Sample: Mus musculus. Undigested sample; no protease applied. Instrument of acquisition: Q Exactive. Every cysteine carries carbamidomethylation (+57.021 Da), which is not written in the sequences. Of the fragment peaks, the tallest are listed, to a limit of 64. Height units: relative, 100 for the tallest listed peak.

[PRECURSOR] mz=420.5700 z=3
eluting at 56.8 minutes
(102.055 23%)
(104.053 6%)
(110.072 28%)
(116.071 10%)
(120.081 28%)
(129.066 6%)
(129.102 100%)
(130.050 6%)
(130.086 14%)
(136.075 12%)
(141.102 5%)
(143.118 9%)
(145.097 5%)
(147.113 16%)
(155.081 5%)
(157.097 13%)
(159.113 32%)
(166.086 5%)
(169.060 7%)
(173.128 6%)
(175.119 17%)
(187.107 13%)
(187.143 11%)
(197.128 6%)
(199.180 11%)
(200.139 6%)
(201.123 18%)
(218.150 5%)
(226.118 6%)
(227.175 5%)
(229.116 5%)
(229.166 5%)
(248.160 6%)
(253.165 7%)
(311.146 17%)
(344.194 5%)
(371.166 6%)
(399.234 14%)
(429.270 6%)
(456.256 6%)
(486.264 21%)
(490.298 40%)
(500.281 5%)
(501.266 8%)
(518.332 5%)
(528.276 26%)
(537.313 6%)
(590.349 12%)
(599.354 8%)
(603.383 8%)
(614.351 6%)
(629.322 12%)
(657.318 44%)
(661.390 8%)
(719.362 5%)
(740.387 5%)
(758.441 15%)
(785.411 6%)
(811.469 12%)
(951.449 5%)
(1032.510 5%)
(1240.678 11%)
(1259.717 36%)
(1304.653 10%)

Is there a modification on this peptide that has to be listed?
Modifications to report: none.

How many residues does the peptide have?
The peptide is 11 residues long.

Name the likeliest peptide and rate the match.
1. RIEEELGSKAK: very strong

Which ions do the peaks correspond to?
Imm-E = 102.06, y1-H2O = 129.10, y1-NH3 = 130.09, y1 = 147.11, y2-H2O = 200.14, y2-NH3 = 201.12, y2 = 218.15, b2-NH3 = 253.17, internal-GSKA = 344.19, b3 = 399.23, y5 = 490.30, a4 = 500.28, b4 = 528.28, y6 = 603.38, a5 = 629.32, b5 = 657.32